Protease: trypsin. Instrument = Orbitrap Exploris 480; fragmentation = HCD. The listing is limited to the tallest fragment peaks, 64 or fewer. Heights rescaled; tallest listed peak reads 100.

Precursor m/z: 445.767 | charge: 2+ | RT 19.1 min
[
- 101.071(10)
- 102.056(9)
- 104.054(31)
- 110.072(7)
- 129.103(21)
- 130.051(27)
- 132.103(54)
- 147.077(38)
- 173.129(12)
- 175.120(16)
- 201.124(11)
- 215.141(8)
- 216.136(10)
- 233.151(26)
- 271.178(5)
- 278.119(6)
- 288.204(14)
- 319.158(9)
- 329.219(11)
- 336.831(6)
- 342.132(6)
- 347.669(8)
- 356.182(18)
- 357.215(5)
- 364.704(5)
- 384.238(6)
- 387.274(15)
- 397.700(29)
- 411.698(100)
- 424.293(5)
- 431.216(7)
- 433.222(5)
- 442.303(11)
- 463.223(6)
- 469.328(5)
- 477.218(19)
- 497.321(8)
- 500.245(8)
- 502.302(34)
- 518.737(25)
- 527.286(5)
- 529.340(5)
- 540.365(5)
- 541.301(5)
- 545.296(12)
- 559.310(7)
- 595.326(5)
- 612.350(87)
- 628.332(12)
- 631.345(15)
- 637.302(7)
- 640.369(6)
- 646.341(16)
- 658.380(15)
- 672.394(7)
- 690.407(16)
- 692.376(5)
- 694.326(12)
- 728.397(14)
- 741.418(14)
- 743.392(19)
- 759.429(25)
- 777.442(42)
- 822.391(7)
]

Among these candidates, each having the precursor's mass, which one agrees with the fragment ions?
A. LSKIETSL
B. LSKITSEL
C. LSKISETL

The answer is C. Matched b and y ions: 8 for A, 7 for B and 10 for C.

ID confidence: confident
Peak labels: 132.103 y1 | 777.442 y7 | 233.151 y2 | 759.429 b7 | 690.407 y6 | 658.380 b6 | 741.418 b7-H2O | 173.129 a2 | 442.303 b4 | 329.219 b3 | 201.124 b2 | 102.056 immonium E | 215.141 y2-H2O | 672.394 y6-H2O | 431.216 y4-H2O | 640.369 b6-H2O | 424.293 b4-H2O | 529.340 b5